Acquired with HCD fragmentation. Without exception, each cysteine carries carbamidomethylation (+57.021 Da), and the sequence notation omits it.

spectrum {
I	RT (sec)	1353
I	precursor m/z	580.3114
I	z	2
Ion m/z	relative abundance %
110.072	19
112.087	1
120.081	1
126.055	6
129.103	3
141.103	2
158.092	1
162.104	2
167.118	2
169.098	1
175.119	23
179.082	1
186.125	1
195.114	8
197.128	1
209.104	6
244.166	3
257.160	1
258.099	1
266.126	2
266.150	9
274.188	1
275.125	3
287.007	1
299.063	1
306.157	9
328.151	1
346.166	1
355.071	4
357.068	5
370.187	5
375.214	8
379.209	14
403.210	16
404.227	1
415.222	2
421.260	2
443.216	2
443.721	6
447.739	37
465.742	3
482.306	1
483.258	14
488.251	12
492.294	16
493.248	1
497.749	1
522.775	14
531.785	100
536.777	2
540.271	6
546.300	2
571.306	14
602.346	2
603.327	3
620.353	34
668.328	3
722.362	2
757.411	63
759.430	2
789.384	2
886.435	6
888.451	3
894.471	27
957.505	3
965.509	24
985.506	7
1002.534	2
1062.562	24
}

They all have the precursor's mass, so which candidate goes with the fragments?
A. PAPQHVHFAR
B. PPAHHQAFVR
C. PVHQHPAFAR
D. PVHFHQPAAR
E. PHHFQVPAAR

Option B.

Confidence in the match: almost certain
Peak identities:
110.072  imm H
112.087  imm R-17
120.081  imm F
141.103  PA-28 internal
158.092  y1-17
167.118  a2
169.098  PA internal
175.119  y1
195.114  b2
209.104  AH internal
257.160  y2-17
266.126  HQ internal
266.150  b3
274.188  y2
275.125  HH internal
306.157  PAH internal
346.166  AHH internal
370.187  b7^2+
375.214  a4
379.209  y6^2+
403.210  b4
404.227  y3-17
421.260  y3
443.216  PAHH internal
443.721  b8^2+
447.739  y7^2+
483.258  y8^2+
492.294  y4
531.785  y9^2+
540.271  b5
571.306  parent-18^2+
603.327  y5-17
620.353  y5
668.328  b6
757.411  y6
886.435  b8
894.471  y7
957.505  a9
965.509  y8
985.506  b9
1062.562  y9